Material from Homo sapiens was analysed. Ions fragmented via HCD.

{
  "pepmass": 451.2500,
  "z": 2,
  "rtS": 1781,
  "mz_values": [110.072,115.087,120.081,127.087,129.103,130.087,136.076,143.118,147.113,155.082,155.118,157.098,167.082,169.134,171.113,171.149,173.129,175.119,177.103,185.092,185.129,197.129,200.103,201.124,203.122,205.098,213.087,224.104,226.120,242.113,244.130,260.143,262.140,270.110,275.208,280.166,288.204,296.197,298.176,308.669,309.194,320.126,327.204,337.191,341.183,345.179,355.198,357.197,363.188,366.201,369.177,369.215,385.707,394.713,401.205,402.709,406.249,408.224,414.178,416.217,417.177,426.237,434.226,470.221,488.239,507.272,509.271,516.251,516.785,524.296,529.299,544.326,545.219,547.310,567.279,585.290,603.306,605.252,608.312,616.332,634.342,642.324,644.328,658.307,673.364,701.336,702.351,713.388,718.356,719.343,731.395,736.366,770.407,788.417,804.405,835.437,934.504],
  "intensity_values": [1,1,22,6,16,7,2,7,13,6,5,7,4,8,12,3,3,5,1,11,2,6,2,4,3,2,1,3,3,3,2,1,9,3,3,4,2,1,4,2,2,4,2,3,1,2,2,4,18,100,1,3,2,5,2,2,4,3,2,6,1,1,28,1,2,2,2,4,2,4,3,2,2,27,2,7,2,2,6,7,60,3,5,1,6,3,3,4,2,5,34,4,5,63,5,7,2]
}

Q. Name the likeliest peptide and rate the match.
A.
1. LGPSLATDK (prob. 90%)

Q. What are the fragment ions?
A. 127.09 [internal GP-CO]; 129.10 [y1-H2O]; 130.09 [y1-NH3]; 143.12 [a2]; 147.11 [y1]; 155.08 [internal GP]; 157.10 [internal PS-CO]; 167.08 [internal PS-H2O]; 171.11 [b2]; 173.13 [internal SL-CO]; 185.09 [internal PS]; 185.13 [internal LA]; 201.12 [internal SL]; 224.10 [internal GPS-H2O]; 242.11 [internal GPS]; 244.13 [y2-H2O]; 262.14 [y2]; 280.17 [internal PSL-H2O]; 298.18 [internal PSL]; 308.67 [y6-H2O 2+]; 327.20 [a4]; 337.19 [b4-H2O]; 345.18 [y3-H2O]; 355.20 [b4]; 357.20 [y7-H2O 2+]; 363.19 [y3]; 366.20 [y7 2+]; 369.22 [internal PSLA]; 385.71 [y8-H2O 2+]; 394.71 [y8 2+]; 401.21 [internal LATD]; 416.22 [y4-H2O]; 434.23 [y4]; 529.30 [y5-H2O]; 547.31 [y5]; 585.29 [internal PSLATD]; 616.33 [y6-H2O]; 634.34 [y6]; 713.39 [y7-H2O]; 731.40 [y7]; 770.41 [y8-H2O]; 788.42 [y8]

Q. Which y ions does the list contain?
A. y1, y2, y3, y4, y5, y6, y7 and y8.